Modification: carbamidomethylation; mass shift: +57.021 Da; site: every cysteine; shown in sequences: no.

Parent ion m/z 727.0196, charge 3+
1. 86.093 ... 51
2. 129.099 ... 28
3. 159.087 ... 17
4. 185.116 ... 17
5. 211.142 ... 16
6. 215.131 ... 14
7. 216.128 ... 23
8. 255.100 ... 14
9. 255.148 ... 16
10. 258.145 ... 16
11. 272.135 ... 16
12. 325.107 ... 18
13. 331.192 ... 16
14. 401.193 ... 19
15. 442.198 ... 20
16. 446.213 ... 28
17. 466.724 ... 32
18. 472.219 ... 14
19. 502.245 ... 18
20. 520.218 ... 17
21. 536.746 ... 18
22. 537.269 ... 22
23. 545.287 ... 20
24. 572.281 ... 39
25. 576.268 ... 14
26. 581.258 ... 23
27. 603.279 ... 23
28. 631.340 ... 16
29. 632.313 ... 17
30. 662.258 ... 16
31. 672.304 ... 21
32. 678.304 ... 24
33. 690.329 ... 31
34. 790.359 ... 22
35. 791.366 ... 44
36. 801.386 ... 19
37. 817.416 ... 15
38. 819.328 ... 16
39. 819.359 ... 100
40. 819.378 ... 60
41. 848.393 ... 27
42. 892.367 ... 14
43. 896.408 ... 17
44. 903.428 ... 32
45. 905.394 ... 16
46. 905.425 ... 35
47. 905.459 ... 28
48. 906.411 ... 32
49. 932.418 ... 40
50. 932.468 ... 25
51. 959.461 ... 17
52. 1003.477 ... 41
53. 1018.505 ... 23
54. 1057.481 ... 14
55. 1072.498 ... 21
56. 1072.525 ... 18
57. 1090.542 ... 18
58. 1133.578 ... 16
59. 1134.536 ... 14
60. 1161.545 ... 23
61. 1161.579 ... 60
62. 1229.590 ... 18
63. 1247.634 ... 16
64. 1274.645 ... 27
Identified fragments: y(3) +SKP 331.192, y(5) +VD 545.287, y(8) +DST 848.393, y(9) +G 905.425, y(10) +L 1018.505, y(13) +ASA 1247.634, b(2) +DR 272.135, b(5) +PSF 603.279, b(6) +S 690.329, b(7) +E 819.359, b(8)²⁺ +I 466.724, b(9) +A 1003.477, b(9)²⁺ 502.245, b(11) +SA 1161.545, b(12) +L 1274.645, y(11)-NH3 1072.525, y(13)-H2O 1229.590, b(6)-H2O 672.304, b(10)-H2O 1072.498, b(10)-H2O²⁺ 536.746, b(11)-H2O²⁺ 572.281, b(19)-H2O²⁺ 959.461, a(7) 791.366
Proposed sequence: DRPSFSEIASALGDSTVDSKP
Assignment confidence: 0.99
Elemental formula: C92H147N25O36
Theoretical neutral mass: 2178.0441 Da
Error: -3.2 ppm
Backbone bonds with an ion: 11 of 20
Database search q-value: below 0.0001
Order not shown by the fragments: D1-R2, P3-F5, S10-A11, D14-T16, V17-D18, S19-P21

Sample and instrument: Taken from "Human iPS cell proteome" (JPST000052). Organism(s): Homo sapiens. Sample conditions: strain: 201B7 (induced pluripotent stem cell line); material: cells. Digestion: trypsin. Instrument of acquisition: TripleTOF 5600.